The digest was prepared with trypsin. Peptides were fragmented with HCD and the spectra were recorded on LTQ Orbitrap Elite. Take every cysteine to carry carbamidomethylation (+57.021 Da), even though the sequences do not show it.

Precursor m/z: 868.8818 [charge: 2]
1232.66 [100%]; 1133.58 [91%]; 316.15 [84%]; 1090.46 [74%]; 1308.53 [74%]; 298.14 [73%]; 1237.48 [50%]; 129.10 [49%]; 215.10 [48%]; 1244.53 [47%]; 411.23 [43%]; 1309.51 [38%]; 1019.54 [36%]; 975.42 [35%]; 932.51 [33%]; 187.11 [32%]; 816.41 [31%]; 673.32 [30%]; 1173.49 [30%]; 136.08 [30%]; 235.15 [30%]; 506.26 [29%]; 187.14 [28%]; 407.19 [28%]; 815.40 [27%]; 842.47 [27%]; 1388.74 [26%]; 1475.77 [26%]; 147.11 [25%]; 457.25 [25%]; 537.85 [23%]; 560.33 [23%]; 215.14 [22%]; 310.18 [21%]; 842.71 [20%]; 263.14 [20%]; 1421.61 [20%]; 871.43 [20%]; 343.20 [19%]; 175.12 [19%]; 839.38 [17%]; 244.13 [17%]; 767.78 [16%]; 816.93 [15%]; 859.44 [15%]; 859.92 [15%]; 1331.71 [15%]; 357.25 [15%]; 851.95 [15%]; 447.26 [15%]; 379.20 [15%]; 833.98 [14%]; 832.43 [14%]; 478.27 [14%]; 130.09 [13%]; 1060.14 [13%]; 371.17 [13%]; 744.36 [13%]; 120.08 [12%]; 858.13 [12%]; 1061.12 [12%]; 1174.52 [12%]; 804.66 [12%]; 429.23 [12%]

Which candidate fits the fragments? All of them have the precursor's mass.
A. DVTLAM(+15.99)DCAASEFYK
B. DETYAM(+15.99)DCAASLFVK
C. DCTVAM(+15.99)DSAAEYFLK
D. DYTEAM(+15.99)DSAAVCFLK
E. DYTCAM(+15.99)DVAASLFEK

Selected: A, DVTLAM(+15.99)DCAASEFYK. Looking at matched b and y ions, we get 14 for A, 1 for B, 1 for C, 1 for D and 1 for E.

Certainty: 99%
Matched peaks:
- y(1), 147.11
- y(2), 310.18
- y(3), 457.25
- y(5), 673.32
- y(6), 744.36
- y(7), 815.40
- y(8), 975.42
- y(9), 1090.46
- y(10), 1237.48
- y(11), 1308.53
- y(12), 1421.61
- b(2), 215.10
- b(3), 316.15
- b(4), 429.23
- y(1)-H2O, 129.10
- y(1)-NH3, 130.09
- y(10)-CH4SO, 1173.49
- y(11)-CH4SO, 1244.53
- b(3)-H2O, 298.14
- b(4)-H2O, 411.23
- a(2), 187.11
- int TL-CO, 187.14
- int TL, 215.14
- Imm-F, 120.08
- Imm-Y, 136.08